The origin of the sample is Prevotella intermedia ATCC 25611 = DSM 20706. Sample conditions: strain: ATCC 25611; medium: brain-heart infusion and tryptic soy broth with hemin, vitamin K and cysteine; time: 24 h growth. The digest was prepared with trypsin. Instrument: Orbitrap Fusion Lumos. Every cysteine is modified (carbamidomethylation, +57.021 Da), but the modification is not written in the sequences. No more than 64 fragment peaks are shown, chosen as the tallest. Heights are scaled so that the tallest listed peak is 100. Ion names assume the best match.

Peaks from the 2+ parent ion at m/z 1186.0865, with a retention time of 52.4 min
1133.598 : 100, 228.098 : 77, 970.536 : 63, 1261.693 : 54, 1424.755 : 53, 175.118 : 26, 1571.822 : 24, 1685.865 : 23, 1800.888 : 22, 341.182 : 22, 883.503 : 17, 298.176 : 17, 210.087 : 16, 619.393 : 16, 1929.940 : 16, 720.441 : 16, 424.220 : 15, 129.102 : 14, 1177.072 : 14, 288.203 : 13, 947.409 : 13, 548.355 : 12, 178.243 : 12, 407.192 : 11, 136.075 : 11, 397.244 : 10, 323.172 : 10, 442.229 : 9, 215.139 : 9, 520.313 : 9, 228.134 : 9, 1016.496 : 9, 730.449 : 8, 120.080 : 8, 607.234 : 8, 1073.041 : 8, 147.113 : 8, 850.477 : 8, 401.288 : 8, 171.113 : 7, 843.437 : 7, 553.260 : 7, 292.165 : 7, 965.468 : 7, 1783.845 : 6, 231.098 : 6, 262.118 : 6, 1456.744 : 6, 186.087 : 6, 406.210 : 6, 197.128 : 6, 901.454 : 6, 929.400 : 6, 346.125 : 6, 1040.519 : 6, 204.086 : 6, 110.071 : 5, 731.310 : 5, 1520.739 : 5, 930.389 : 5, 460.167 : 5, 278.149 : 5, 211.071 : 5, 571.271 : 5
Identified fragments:
y9: 1133.60
b2: 228.10
y8: 970.54
y10: 1261.69
y11: 1424.76
y1: 175.12
y12: 1571.82
y13: 1685.87
y14: 1800.89
b3: 341.18
y7: 883.50
b2-H2O: 210.09
y5: 619.39
y15: 1929.94
y6: 720.44
b4-H2O: 424.22
parent-H2O^2+: 1177.07
y2: 288.20
b8: 947.41
y4: 548.36
imm(Y): 136.08
b3-H2O: 323.17
b4: 442.23
LT internal: 215.14
NL internal: 228.13
imm(F): 120.08
y3: 401.29
y13^2+: 843.44
b5-H2O: 553.26
YK internal: 292.17
y15^2+: 965.47
TE internal: 231.10
NF internal: 262.12
LT-H2O internal: 197.13
b8-H2O: 929.40
TED internal: 346.13
b8-NH3: 930.39
TEDN internal: 460.17
b2-NH3: 211.07
b5: 571.27
Peptide candidates:
- (ac)-ANLTEDNFYKYSYTAFILR, probability 0.60
Precursor neutral mass: 2370.158 Da